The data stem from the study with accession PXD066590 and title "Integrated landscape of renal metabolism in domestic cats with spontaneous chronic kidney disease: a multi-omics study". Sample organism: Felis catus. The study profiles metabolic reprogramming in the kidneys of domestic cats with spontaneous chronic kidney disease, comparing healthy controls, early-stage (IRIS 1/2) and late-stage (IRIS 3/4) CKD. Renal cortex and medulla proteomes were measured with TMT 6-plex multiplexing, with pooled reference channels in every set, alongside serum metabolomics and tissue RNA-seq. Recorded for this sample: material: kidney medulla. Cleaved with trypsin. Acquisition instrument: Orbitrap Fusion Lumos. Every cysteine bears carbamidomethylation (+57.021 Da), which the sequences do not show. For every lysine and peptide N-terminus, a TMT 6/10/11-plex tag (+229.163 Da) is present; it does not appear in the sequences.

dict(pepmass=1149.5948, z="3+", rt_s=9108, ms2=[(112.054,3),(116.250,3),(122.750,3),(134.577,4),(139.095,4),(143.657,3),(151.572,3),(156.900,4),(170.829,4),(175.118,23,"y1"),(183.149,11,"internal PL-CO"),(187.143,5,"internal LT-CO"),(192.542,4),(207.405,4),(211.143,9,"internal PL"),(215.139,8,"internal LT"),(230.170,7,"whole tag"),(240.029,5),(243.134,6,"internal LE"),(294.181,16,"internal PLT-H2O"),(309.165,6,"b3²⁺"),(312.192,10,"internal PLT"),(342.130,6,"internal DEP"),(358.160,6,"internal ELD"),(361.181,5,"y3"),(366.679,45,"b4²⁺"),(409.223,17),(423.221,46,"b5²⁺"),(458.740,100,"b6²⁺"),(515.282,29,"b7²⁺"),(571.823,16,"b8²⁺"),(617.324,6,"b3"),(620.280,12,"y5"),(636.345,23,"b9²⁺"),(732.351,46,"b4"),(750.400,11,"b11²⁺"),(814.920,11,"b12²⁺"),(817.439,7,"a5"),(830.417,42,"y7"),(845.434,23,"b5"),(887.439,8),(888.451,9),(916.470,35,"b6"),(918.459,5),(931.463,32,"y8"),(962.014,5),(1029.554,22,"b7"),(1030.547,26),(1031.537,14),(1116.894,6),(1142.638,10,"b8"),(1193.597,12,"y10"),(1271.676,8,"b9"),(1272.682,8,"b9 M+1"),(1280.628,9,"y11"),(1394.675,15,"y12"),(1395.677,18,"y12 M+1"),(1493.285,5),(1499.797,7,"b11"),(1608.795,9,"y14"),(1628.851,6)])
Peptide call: YSHDIALLELDEPLTLNSYVTPICVADR (0.99)
PTMs: only the fixed ones; Calculated monoisotopic mass: 3445.7642 Da; Bond coverage: 18 of 27; Protein's organism: Felis catus; Precursor neutral mass: 3445.763 Da